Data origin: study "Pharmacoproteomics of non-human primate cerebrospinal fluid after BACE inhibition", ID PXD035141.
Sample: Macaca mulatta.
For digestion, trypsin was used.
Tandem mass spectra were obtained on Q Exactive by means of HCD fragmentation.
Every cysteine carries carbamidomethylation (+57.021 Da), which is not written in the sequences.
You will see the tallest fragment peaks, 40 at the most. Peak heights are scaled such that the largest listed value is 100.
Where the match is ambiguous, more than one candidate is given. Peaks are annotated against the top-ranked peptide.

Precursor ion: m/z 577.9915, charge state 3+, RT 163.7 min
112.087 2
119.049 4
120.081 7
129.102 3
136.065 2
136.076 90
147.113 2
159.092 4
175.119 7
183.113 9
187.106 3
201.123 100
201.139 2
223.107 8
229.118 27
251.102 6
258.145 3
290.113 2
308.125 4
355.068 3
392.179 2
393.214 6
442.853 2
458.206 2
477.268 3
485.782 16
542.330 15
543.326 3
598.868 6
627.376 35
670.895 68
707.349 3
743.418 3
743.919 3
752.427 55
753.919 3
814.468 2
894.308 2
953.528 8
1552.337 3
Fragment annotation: 175.119 [y1]; 485.782 [y8^2]; 542.330 [y9^2]; 598.868 [y10^2]; 627.376 [y11^2]; 670.895 [y12^2]; 752.427 [y13^2]; 229.118 [b2]; 392.179 [b3]; 953.528 [y8-NH3]; 477.268 [y8-NH3^2]; 743.418 [y13-H2O^2]; 743.919 [y13-NH3^2]; 201.123 [a2]; 223.107 [internal-YS-CO]; 251.102 [internal-YS]; 258.145 [internal-SGL]; 290.113 [internal-YSG-H2O]; 308.125 [internal-YSG]; 112.087 [immonium R-NH3]; 136.076 [immonium Y]
Sequence: DLYSGLIGPLIVCRR
Probability: 99%
Other candidates: -
Intensity explained: 88%
Bond coverage: 7 of 14
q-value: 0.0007
Neutral mass: 1730.953 Da
Residues whose order the peaks leave open: D1-L2, G8-R14